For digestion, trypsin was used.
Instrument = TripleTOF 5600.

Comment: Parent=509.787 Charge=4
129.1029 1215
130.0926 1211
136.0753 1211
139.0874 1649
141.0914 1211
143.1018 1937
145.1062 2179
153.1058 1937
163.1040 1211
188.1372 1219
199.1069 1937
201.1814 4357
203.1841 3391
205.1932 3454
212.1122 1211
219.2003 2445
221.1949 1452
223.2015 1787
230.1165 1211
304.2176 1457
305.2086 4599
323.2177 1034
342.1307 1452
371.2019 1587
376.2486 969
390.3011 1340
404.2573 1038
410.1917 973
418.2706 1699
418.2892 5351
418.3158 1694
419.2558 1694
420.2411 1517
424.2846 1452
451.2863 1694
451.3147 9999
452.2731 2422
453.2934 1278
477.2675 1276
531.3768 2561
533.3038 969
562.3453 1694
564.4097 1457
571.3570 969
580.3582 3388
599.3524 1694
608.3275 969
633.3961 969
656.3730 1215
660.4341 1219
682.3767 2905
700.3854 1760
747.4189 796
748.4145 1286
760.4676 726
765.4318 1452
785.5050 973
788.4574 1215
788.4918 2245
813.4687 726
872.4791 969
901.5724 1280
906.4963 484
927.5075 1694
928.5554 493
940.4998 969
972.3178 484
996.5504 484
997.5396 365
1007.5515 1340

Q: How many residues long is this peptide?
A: 12 residues.

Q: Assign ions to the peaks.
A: {"451.3147": "y1 +K[iTRAQ8plex]", "452.2731": "b1 +[iTRAQ8plex]-F", "700.3854": "b3 +FT", "813.4687": "b4 +I", "927.5075": "b5 +N", "682.3767": "b3-18", "1007.5515": "b6-17", "424.2846": "a1", "305.2086": "intact tag"}

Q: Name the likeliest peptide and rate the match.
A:
  [iTRAQ8plex]-FFTINPEDGFIK[iTRAQ8plex] (99%)